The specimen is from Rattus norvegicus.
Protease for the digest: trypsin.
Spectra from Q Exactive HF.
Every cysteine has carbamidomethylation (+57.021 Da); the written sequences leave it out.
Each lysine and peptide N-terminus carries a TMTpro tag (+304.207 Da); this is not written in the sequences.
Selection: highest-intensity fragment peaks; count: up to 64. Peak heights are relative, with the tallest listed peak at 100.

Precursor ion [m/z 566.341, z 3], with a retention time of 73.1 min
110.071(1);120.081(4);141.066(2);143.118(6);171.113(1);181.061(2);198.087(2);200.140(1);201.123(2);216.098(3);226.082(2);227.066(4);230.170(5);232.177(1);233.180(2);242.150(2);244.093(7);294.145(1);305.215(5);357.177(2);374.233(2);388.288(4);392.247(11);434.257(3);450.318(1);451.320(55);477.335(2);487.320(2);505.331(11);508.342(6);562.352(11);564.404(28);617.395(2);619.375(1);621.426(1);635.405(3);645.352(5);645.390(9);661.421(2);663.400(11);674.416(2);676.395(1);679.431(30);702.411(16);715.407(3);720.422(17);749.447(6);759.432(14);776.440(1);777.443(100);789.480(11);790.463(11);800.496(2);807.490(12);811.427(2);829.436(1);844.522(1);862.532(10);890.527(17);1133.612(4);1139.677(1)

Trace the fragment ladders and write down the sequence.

Neutral mass 1696.001 Da (precursor m/z 566.341, 3+).

Reading the y ions from the C-terminus, with water plus a proton (19.018) as the start:
y1 451.320: +432.302 = K(+304.21)
y2 564.404: +113.084 = L/I
y3 679.431: +115.027 = D
y4 807.490: +128.059 = Q
Remaining mass between the last y ion and MH+: 889.52 = a gap (residues unknown)

b series from the N-terminal end, starting value H+ (1.007):
b1 392.247: +391.240 = S with the terminal +304.21
b2 505.331: +113.084 = L/I
b3 562.352: +57.021 = G
b4 663.400: +101.048 = T
b5 720.422: +57.022 = G
b6 777.443: +57.021 = G
b7 890.527: +113.084 = L/I
b9 1133.612: +243.085 = a gap that could be D + Q, or E + N, or G + W
Taking water and the last b ion from MH+ leaves 545.39 = a gap that could be K(+304.21) + L/I

The matching sequence is SIGTGGIQDLK, which has a calculated mass of 1696.002 Da. Telling L from I takes more than these masses.

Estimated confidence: near certain, 99%
Fragment ions: 451.320 [y1], 564.404 [y2], 679.431 [y3], 807.490 [y4], 392.247 [b1], 505.331 [b2], 562.352 [b3], 663.400 [b4], 720.422 [b5], 777.443 [b6], 890.527 [b7], 1133.612 [b9], 661.421 [y3-H2O], 789.480 [y4-H2O], 790.463 [y4-NH3], 487.320 [b2-H2O], 645.390 [b4-H2O], 702.411 [b5-H2O], 759.432 [b6-H2O], 477.335 [a2], 635.405 [a4], 749.447 [a6], 862.532 [a7], 143.118 [int. IG-CO], 171.113 [int. IG], 198.087 [int. GTG-H2O], 216.098 [int. GTG], 242.150 [int. IQ], 244.093 [int. QD], 357.177 [int. IQD], 305.215 [tag ion]